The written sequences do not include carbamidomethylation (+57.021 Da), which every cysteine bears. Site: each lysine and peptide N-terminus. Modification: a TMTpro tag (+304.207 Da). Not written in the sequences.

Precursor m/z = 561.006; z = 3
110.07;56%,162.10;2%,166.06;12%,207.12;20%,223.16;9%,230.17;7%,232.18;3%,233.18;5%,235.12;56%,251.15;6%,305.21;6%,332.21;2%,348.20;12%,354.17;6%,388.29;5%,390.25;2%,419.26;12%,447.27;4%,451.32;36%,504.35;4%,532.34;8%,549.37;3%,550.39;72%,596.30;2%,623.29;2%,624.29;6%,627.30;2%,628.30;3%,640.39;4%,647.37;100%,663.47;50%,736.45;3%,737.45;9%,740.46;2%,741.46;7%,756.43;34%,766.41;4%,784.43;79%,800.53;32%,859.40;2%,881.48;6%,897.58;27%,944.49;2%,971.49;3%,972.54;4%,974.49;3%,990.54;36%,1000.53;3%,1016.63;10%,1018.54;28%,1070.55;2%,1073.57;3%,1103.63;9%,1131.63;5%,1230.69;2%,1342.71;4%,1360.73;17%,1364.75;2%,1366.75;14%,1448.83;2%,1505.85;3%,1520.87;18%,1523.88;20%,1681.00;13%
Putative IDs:
* NLDHPHIVK - near certain, 99%
Modified residues: only the fixed ones
Calculated mass: 1679.9968 Da
Share of listed intensity explained: 79%
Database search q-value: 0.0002
Protein's organism: Rattus norvegicus
Observed mass: 1679.996 Da
Peak identities:
451.32	y_1
550.39	y_2
663.47	y_3
800.53	y_4
897.58	y_5
419.26	b_1
532.34	b_2
647.37	b_3
784.43	b_4
881.48	b_5
1018.54	b_6
1131.63	b_7
1230.69	b_8
766.41	b_4-H2O
1000.53	b_6-H2O
504.35	a_2
756.43	a_4
990.54	a_6
1103.63	a_7
1681.00	p
207.12	int. HP-CO
223.16	int. HI-CO
235.12	int. HP
251.15	int. HI
348.20	int. PHI
447.27	int. PHIV
110.07	imm(H)
305.21	intact tag

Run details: The origin of the sample is Rattus norvegicus. The sample: material: hippocampus; time: aged (70 weeks old at start); tmt mix: ethanol gavage and water gavage rats; fraction: 4. Digestion enzyme: trypsin. The instrument in this experiment was Q Exactive HF.